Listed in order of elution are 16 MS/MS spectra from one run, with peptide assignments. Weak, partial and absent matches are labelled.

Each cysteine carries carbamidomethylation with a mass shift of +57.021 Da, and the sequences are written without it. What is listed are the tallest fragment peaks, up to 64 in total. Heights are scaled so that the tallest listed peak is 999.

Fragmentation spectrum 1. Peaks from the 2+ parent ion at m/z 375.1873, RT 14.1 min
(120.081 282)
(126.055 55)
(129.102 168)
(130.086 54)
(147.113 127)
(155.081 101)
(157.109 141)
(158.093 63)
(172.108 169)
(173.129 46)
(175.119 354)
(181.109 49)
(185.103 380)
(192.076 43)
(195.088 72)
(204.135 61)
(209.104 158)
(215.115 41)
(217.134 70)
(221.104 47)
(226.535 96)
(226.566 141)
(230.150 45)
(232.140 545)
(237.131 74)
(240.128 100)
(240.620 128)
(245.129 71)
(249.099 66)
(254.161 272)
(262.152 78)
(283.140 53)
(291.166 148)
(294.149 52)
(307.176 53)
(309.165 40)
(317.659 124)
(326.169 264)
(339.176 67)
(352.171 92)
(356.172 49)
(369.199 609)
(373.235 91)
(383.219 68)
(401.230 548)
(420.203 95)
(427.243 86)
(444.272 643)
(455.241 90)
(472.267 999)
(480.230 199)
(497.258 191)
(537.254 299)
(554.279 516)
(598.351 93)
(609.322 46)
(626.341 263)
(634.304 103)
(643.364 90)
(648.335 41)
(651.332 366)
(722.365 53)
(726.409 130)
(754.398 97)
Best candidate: ESLESGK
Conf.: toss-up, 55%
Competing matches: something unlisted [toss-up, 45%]
Ions assigned: 129.10 y1-H2O+, 291.17 y3+, 147.11 y1+, 420.20 y4+, 204.14 y2+, 130.09 y1-NH3+
Further peaks fit a co-eluting peptide: RPFAPGQHGR [z=3] - 175.12 y1+, 232.14 y2+, 254.16 b2+, 369.20 y3+, 401.23 b3+, 472.27 b4+, 497.26 y4+, 554.28 y5+, 626.34 b6+, 651.33 y6+, 722.37 y7+, 754.40 b7+

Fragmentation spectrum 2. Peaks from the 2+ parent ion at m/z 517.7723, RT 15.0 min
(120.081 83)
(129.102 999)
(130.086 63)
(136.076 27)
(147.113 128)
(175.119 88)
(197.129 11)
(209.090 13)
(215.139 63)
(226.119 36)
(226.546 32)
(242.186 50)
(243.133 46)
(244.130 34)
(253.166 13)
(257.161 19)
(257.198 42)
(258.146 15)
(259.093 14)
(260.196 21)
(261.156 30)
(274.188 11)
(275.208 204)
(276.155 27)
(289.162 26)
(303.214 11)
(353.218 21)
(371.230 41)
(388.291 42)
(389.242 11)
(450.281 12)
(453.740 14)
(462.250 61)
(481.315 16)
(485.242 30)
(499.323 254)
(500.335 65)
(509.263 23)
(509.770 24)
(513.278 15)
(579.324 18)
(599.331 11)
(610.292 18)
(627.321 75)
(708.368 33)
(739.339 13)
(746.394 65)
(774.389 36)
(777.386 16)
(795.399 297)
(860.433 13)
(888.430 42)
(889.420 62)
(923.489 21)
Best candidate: IRENNFNK
Conf.: likely, 75%
Competing matches: something unlisted [long shot, 25%]
Ions assigned: 129.10 y1-H2O+, 147.11 y1+, 120.08 imm F, 627.32 b5+, 746.39 a6+, 130.09 y1-NH3+, 888.43 b7+, 774.39 b6+, 244.13 y2-NH3+, 261.16 y2+, 509.26 prec-NH3++, 610.29 b5-NH3+, 513.28 b4+, 860.43 a7+, 253.17 b2-NH3+

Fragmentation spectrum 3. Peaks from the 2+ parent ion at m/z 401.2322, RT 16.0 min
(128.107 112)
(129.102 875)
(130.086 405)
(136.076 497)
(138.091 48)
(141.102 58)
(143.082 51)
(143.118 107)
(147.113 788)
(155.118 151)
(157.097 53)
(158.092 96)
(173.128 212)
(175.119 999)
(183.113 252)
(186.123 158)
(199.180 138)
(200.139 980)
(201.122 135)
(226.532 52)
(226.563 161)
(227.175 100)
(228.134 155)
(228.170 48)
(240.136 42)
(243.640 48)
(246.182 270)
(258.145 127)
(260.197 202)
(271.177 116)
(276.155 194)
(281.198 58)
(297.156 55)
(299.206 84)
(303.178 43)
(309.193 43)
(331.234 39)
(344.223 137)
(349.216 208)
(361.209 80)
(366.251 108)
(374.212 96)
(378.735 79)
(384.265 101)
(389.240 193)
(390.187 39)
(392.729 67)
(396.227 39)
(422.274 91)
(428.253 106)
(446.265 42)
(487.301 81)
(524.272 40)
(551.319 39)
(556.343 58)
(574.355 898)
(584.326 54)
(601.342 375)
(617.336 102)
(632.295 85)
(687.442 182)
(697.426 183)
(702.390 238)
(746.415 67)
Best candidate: VTNIQAR
Conf.: likely, 75%
Competing matches: something unlisted [long shot, 25%]
Ions assigned: 175.12 y1+, 601.34 y5+, 183.11 b2-H2O+, 702.39 y6+, 173.13 a2+, 201.12 b2+, 428.25 b4+, 158.09 y1-NH3+, 374.21 y3+, 487.30 y4+, 297.16 b3-H2O+, 584.33 y5-NH3+

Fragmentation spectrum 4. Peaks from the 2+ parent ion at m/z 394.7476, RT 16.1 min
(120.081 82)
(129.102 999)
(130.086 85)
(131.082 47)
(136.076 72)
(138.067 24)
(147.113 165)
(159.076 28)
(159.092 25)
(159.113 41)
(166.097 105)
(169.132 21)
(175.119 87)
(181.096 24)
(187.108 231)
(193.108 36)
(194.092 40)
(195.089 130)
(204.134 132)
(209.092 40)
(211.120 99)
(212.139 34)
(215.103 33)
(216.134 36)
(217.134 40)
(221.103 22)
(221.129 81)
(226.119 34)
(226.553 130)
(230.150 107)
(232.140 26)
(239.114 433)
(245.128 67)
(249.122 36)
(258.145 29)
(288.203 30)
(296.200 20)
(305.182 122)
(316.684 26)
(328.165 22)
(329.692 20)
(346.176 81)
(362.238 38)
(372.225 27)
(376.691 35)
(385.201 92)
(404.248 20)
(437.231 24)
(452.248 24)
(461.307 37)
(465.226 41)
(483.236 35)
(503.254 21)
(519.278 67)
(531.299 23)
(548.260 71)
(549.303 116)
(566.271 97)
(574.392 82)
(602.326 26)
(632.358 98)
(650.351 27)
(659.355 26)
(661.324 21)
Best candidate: DVLVSKK
Conf.: toss-up, 55%
Competing matches: something unlisted [toss-up, 45%]
Ions assigned: 129.10 y1-H2O+, 187.11 a2+, 147.11 y1+, 130.09 y1-NH3+, 574.39 y5+, 362.24 y3+, 461.31 y4+, 215.10 b2+

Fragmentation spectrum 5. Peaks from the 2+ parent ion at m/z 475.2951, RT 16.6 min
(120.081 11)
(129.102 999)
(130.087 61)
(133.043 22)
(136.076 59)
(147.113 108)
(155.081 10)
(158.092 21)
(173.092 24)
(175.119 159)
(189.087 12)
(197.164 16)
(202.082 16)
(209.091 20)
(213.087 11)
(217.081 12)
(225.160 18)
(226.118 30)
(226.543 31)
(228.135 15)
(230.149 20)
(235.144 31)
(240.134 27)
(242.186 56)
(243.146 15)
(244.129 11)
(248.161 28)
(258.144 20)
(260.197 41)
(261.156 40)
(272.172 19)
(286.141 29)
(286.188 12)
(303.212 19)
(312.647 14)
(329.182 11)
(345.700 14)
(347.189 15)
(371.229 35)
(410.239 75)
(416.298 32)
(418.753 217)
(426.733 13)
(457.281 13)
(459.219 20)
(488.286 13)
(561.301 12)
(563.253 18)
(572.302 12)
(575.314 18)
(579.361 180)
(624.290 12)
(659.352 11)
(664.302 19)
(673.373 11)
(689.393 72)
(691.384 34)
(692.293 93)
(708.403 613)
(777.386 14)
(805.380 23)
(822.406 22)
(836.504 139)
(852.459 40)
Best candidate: IKEYLKR
Conf.: very likely, 90%
Chemical formula: C44H76N12O11; Cleavages seen: 6 of 6; Order taken from the database: none
Ions assigned: 708.40 y5+, 418.75 y6++, 579.36 y4+, 175.12 y1+, 836.50 y6+, 410.24 y6-NH3++, 136.08 imm Y, 242.19 b2+, 371.23 b3+, 416.30 y3+, 240.13 internal KE-H2O, 158.09 y1-NH3+, 258.14 internal KE, 230.15 internal KE-CO, 303.21 y2+, 225.16 b2-NH3+, 345.70 y5-H2O++, 286.19 y2-NH3+

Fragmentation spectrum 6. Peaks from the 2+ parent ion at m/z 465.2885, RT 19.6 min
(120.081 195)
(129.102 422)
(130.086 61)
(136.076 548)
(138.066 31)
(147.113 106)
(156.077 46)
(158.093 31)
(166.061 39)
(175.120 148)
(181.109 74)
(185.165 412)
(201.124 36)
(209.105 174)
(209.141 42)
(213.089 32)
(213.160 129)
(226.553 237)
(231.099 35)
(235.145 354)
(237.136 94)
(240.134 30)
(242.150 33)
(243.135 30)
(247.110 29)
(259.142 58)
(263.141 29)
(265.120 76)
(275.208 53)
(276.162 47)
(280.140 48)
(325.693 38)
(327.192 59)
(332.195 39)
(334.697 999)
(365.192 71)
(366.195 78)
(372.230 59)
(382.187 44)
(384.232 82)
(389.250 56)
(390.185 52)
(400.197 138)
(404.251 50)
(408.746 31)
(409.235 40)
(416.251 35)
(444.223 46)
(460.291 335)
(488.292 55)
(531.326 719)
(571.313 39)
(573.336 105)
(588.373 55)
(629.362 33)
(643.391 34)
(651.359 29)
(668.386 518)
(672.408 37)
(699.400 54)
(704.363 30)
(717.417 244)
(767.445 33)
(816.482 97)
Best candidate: IVEALKEK
Conf.: likely, 80%
Competing matches: something unlisted [long shot, 20%]
Ions assigned: 129.10 y1-H2O+, 185.17 a2+, 717.42 y6+, 213.16 b2+, 147.11 y1+, 816.48 y7+, 130.09 y1-NH3+, 588.37 y5+, 699.40 y6-H2O+, 404.25 y3+, 408.75 y7++
Further peaks fit a co-eluting peptide: YVHAALTR [z=2] - 175.12 y1+, 263.14 b2+, 389.25 y3+, 400.20 b3+, 460.29 y4+, 531.33 y5+, 668.39 y6+

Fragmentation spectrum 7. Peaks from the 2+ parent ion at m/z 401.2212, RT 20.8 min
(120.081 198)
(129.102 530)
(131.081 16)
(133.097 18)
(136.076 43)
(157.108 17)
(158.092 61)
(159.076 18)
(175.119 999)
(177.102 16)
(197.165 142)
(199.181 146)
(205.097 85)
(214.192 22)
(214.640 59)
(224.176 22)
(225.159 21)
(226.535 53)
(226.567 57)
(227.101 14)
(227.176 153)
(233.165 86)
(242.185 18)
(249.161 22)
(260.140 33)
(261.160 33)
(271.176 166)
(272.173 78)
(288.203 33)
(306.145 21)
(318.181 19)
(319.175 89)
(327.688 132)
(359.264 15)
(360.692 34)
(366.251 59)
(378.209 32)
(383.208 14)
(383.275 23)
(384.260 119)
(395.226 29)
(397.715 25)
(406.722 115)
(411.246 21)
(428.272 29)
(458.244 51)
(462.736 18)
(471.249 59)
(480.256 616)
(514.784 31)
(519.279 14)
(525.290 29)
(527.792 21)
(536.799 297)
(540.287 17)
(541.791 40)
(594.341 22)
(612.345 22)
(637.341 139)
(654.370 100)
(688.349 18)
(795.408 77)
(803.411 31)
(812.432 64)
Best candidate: none found

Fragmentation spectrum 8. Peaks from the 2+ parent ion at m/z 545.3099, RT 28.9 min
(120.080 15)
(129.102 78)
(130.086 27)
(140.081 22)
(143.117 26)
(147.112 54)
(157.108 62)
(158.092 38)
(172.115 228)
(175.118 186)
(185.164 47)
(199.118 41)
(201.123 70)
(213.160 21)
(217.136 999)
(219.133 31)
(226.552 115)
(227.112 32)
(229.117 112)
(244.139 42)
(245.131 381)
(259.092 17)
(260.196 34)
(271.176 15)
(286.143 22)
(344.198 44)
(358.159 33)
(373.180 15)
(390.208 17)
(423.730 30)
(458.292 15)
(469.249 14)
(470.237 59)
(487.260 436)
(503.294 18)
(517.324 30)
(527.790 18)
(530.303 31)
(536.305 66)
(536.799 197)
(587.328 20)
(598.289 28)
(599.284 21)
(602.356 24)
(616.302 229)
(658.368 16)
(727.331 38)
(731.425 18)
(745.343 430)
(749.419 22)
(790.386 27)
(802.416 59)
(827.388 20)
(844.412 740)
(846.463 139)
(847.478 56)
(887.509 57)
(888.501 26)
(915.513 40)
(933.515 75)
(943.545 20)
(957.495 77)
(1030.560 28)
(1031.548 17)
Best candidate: no confident match
Seems to contain ions of: MIVEEPSQR [z=2] - 175.12 y1+, 245.13 b2+, 344.20 b3+, 390.21 y3+, 487.26 y4+, 616.30 y5+, 745.34 y6+, 844.41 y7+, 957.50 y8+

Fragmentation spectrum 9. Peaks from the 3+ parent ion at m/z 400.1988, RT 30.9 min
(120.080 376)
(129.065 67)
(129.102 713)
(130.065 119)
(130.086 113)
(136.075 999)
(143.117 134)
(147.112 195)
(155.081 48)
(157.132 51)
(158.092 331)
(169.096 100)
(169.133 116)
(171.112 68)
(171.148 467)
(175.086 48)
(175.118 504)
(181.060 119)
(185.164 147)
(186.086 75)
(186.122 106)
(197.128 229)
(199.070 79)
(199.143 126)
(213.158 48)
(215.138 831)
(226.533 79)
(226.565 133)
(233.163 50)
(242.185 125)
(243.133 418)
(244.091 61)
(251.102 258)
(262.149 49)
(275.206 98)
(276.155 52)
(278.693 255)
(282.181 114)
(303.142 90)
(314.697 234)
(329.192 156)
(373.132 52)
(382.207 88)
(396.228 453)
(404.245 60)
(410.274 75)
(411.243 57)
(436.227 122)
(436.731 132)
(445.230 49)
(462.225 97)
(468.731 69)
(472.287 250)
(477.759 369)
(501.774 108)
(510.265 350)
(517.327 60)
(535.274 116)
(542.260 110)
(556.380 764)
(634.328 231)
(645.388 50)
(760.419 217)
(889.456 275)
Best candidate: EDYYRPLSR
Conf.: near certain, 98%
Chemical formula: C53H79N15O17; Cleavages seen: 7 of 8; Order taken from the database: P6-L7
Ions assigned: 136.08 imm Y, 175.12 y1+, 396.23 y6++, 477.76 y7++, 158.09 y1-NH3+, 472.29 y4+, 314.70 y5++, 535.27 y8++, 262.15 y2+

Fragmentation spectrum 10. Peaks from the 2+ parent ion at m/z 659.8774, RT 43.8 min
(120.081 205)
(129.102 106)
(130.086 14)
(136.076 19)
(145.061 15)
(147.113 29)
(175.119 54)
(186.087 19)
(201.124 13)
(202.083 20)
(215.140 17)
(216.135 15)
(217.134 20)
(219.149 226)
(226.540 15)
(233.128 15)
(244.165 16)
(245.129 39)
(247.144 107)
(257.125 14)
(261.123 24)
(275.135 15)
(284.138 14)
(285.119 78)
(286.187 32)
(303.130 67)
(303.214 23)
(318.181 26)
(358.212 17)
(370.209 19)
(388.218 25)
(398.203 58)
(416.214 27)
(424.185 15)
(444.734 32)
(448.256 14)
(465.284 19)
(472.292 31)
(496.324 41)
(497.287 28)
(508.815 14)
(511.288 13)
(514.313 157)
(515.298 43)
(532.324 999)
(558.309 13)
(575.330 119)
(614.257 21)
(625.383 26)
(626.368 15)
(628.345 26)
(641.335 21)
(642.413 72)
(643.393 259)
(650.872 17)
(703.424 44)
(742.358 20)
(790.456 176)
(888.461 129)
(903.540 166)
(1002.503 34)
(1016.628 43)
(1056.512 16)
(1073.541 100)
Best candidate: not identified

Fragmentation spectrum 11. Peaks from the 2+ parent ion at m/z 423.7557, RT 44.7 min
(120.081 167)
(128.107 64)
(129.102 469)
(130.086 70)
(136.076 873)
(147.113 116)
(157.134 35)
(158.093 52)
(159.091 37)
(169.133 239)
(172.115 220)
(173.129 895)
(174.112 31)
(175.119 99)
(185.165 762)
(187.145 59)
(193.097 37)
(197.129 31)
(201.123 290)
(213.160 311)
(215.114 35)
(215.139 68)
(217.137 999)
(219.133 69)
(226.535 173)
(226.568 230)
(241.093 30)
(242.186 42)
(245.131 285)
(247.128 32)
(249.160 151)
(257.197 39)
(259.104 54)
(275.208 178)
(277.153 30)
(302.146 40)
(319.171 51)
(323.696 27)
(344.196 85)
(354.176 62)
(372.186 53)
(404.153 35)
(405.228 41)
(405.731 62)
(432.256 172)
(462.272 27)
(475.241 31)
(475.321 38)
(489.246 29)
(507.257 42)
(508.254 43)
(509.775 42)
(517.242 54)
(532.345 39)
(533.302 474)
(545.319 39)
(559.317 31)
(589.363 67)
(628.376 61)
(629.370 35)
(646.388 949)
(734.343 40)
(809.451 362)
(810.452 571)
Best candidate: SIITLSGR
Conf.: very likely, 85%
Competing matches: something unlisted [long shot, 15%]
Chemical formula: C36H67N11O12; Cleavages seen: 5 of 7; Order taken from the database: S1-I2, S6-G7
Ions assigned: 646.39 y6+, 173.13 a2+, 533.30 y5+, 201.12 b2+, 432.26 y4+, 175.12 y1+, 628.38 y6-H2O+, 158.09 y1-NH3+, 319.17 y3+, 302.15 y3-NH3+, 215.11 y2-NH3+, 323.70 y6++
Further peaks fit a co-eluting peptide: VLMLYGGGSIKK [z=3] - 147.11 y1+, 213.16 b2+, 275.21 y2+, 475.32 y4+, 532.35 y5+, 589.36 y6+, 809.45 y8+

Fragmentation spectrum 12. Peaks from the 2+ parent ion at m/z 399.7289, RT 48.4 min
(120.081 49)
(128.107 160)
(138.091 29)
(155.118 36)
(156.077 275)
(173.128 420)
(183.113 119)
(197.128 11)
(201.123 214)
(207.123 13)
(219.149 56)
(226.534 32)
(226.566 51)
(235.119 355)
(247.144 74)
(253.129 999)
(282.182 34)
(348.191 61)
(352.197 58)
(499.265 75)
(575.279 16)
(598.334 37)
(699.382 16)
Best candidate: not identified

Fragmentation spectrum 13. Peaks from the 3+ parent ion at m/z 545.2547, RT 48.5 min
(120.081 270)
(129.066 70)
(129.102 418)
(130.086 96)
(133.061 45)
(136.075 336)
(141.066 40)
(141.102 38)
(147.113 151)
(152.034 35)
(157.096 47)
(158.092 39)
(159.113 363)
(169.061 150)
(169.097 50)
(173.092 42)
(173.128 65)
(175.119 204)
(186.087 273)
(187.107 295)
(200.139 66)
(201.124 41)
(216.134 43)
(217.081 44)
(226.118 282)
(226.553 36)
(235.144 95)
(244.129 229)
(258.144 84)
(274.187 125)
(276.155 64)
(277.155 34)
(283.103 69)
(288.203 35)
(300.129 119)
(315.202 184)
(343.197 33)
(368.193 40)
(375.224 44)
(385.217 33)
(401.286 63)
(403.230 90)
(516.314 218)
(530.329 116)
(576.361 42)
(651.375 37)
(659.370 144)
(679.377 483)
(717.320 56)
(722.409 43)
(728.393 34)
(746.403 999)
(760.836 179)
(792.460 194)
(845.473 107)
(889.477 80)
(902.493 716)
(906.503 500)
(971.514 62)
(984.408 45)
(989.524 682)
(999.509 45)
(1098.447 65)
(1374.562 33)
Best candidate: LSEDRYFGENFEK
Conf.: likely, 80%
Competing matches: something unlisted [long shot, 20%]
Ions assigned: 129.10 y1-H2O+, 136.08 imm Y, 120.08 imm F, 760.84 y12++, 147.11 y1+, 130.09 y1-NH3+, 258.14 y2-H2O+, 173.13 a2+, 276.16 y2+, 717.32 y11++, 201.12 b2+
Further peaks fit a co-eluting peptide: VSGVSEELLR [z=2] - 175.12 y1+, 187.11 b2+, 244.13 b3+, 288.20 y2+, 343.20 b4+, 401.29 y3+, 530.33 y4+, 659.37 y5+, 746.40 y6+, 845.47 y7+, 902.49 y8+, 989.52 y9+

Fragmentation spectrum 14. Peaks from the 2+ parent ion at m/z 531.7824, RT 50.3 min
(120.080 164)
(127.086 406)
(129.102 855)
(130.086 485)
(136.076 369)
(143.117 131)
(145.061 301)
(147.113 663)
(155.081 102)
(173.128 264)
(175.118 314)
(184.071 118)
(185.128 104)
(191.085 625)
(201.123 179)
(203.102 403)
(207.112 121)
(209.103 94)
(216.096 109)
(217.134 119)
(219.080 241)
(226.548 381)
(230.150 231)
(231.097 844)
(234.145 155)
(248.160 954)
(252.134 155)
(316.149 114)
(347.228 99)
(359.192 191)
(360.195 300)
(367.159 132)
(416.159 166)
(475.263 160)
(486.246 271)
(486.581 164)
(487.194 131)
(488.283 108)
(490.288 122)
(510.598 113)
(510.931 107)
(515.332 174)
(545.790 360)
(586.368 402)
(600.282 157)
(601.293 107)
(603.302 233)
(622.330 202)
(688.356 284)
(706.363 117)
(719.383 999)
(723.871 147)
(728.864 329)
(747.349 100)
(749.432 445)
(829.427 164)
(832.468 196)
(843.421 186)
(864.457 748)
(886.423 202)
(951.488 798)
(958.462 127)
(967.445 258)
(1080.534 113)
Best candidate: TELPFATQR
Conf.: very likely, 85%
Competing matches: something unlisted [long shot, 15%]
Chemical formula: C47H75N13O15; Cleavages seen: 5 of 8; Order taken from the database: T1-E2, A6-Q8
Ions assigned: 719.38 y6+, 231.10 b2+, 203.10 a2+, 175.12 y1+, 360.20 y6++, 622.33 y5+, 832.47 y7+, 120.08 imm F, 475.26 y4+

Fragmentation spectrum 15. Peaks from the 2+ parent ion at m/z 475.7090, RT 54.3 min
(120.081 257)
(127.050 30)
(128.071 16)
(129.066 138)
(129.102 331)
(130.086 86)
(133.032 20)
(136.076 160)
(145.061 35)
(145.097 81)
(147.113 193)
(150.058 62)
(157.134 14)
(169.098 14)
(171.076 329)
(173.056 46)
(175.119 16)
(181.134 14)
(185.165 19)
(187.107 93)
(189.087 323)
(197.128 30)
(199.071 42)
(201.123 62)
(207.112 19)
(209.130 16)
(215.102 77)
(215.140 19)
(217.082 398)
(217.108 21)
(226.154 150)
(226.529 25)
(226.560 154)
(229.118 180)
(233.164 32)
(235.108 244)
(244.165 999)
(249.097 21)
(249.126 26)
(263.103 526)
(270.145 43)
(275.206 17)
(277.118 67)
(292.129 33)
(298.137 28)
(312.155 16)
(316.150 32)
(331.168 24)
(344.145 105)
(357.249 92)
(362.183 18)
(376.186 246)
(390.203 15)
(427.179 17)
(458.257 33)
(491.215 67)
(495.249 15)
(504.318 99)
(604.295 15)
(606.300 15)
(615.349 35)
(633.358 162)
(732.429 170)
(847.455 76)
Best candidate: unassigned
Seems to contain ions of: TDVEFLPK [z=2] - 147.11 y1+, 217.08 b2+, 244.17 y2+, 316.15 b3+, 357.25 y3+, 504.32 y4+, 633.36 y5+, 732.43 y6+, 847.46 y7+

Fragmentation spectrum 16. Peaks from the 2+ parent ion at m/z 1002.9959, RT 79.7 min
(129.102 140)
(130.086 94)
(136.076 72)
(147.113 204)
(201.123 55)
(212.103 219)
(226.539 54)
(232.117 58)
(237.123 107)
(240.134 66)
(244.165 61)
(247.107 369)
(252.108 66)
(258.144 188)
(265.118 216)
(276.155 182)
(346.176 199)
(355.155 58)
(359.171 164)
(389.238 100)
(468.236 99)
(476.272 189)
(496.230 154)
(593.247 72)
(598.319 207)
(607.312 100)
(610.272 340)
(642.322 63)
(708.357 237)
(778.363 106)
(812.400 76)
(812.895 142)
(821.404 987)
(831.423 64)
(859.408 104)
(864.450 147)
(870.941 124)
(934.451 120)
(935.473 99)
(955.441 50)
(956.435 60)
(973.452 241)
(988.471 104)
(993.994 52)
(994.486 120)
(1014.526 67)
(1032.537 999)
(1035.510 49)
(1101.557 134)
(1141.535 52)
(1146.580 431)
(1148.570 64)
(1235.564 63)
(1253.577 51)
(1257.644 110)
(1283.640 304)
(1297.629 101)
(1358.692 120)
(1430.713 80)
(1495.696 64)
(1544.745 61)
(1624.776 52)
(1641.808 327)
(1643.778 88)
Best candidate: none found

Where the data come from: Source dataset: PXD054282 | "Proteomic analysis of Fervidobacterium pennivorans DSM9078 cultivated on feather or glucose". Taxonomy: Fervidobacterium pennivorans DSM 9078. Sample details: strain: DSM 9078; genome: CP003260. The protease here was trypsin. What were the spectra measured on? Orbitrap Exploris 480.